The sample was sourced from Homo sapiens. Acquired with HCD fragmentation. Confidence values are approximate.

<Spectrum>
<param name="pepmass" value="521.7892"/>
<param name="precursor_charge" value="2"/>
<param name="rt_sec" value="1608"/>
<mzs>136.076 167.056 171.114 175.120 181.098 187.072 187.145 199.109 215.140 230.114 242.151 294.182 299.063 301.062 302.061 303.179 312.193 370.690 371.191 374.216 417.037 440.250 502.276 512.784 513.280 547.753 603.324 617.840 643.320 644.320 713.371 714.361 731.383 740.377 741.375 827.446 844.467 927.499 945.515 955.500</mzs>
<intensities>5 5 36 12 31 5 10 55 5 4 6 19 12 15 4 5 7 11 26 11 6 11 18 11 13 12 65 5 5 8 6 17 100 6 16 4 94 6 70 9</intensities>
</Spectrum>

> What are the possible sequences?
PTIQTQAQR (prob. 99%)

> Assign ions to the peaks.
{"731.383": "y6", "844.467": "y7", "945.515": "y8", "603.324": "y5", "199.109": "b2", "171.114": "a2", "181.098": "b2-H2O", "294.182": "b3-H2O", "502.276": "y4", "714.361": "y6-NH3", "513.280": "prec-NH3 2+", "175.120": "y1", "374.216": "y3", "440.250": "b4", "512.784": "prec-H2O 2+", "187.145": "int(TI-CO)", "312.193": "b3", "927.499": "y8-H2O", "713.371": "y6-H2O", "242.151": "int(IQ)", "303.179": "y2", "215.140": "int(TI)", "230.114": "int(QT)", "827.446": "y7-NH3"}

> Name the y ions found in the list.
y1, y2, y3, y4, y5, y6, y7 and y8.